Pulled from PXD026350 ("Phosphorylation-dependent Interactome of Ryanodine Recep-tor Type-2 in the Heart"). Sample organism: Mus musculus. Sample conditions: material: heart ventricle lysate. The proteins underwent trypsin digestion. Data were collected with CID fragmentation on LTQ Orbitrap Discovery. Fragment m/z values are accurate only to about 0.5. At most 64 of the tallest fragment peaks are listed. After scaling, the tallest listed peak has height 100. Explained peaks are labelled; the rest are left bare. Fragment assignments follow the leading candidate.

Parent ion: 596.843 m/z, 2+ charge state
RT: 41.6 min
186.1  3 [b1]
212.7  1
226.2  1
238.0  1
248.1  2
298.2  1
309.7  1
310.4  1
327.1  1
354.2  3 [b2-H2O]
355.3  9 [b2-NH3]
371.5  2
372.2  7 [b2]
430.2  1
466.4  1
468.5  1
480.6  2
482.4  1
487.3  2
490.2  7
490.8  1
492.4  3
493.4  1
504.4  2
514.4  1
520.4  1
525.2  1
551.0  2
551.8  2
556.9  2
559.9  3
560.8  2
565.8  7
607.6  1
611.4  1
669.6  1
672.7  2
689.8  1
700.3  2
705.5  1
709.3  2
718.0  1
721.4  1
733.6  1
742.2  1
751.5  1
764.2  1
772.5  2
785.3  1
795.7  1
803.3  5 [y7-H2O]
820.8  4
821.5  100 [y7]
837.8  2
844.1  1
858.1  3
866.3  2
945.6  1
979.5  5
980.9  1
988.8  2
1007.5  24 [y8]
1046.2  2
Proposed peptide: [+57.0215]-KWPLYLSTK
Confidence: low, 60%
Other candidates: K[+57.0215]WPLYLSTK - very low, 30%
Same sequence; the site is what is uncertain.